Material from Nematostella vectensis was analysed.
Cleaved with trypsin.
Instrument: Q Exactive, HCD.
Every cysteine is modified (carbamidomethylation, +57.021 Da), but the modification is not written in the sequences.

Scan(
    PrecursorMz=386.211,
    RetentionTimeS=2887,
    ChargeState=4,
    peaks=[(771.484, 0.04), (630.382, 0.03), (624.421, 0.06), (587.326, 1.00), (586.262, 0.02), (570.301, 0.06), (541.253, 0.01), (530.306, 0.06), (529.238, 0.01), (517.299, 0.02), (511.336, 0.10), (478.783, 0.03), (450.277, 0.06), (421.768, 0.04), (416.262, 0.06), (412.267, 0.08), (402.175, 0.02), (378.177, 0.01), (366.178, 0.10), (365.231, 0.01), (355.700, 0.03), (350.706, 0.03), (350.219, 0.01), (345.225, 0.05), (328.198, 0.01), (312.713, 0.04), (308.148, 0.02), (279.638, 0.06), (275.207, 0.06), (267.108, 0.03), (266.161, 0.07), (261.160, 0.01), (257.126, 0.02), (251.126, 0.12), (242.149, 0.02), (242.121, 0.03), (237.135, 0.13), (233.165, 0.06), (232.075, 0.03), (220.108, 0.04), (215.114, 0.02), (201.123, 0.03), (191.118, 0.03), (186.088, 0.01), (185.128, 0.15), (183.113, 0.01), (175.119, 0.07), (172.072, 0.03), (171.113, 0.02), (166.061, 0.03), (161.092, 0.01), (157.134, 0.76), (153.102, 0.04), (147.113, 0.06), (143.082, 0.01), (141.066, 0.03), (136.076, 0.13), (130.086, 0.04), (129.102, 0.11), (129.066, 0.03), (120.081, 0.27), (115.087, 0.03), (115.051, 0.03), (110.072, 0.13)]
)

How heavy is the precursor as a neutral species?
Take the m/z, subtract 1.00728, multiply what remains by 4, and you get 1540.815 Da.

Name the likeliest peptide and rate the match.
VHEYGGGAFLVHKK - 99%

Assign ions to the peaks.
immonium H at 110.072, immonium F at 120.081, y1-H2O at 129.102, y1-NH3 at 130.086, immonium Y at 136.076, y1 at 147.113, int. GGG at 172.072, int. GGA at 186.088, b2 at 237.135, y2 at 275.207, y5(2+) at 312.713, int. LVH at 350.219, int. VHK at 365.231, b3 at 366.178, y3 at 412.267, y7(2+) at 421.768, y8(2+) at 450.277, y9(2+) at 478.783, y4 at 511.336, b4 at 529.238, b5 at 586.262, y5 at 624.421, y6 at 771.484
Probable second peptide in the scan: AIGNAGLR (2+), giving y1 at 175.119, b2 at 185.128, b3 at 242.149, y3 at 345.225, y4 at 416.262, y5 at 530.306, y6 at 587.326